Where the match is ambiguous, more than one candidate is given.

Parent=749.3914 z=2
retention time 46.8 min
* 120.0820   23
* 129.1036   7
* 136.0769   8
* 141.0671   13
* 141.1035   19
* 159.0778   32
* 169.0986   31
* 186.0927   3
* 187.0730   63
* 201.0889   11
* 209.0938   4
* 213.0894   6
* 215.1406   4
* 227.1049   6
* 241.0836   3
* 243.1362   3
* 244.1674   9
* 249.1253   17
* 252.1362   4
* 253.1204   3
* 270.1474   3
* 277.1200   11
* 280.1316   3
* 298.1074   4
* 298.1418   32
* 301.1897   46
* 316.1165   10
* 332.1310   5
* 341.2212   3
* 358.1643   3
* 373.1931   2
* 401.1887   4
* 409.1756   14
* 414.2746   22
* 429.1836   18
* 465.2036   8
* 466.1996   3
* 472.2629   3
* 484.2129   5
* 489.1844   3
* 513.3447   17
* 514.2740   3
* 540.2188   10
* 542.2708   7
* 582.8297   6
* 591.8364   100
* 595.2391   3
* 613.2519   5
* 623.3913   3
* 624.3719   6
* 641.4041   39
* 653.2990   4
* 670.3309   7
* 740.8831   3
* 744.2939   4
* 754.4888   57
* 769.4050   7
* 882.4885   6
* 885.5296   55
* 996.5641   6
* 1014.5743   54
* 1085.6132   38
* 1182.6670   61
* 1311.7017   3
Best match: GEEPAEMIQVLGPK
Confidence in the match: high, 99%
Mods: none | Calculated mass: 1496.7545 Da | Mass error: +9.2 ppm | Explained intensity: 83% | Bond coverage: 11 of 13 | From protein: Macrophage-capping protein (CAPG, P40121) | Species: Homo sapiens | Neutral mass: 1496.768 Da
Ions assigned: 244.1674 y2 | 301.1897 y3 | 414.2746 y4 | 513.3447 y5 | 641.4041 y6 | 754.4888 y7 | 885.5296 y8 | 1014.5743 y9 | 1085.6132 y10 | 1182.6670 y11 | 591.8364 y11^2+ | 1311.7017 y12 | 187.0730 b2 | 316.1165 b3 | 484.2129 b5 | 613.2519 b6 | 744.2939 b7 | 129.1036 y1-H2O | 624.3719 y6-NH3 | 996.5641 y9-H2O | 582.8297 y11-H2O^2+ | 298.1074 b3-H2O | 466.1996 b5-H2O | 595.2391 b6-H2O | 159.0778 a2 | 740.8831 parent-NH3^2+ | 141.1035 internal PA-CO | 169.0986 internal PA | 201.0889 internal AE | 209.0938 internal EP-H2O | 227.1049 internal EP | 280.1316 internal EPA-H2O | 298.1418 internal EPA | 332.1310 internal AEM | 341.2212 internal IQV | 373.1931 internal MIQ | 429.1836 internal PAEM | 472.2629 internal MIQV | 542.2708 internal PAEMI | 670.3309 internal PAEMIQ

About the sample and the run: The sample was prepared from Homo sapiens. The spectra were recorded with HCD fragmentation.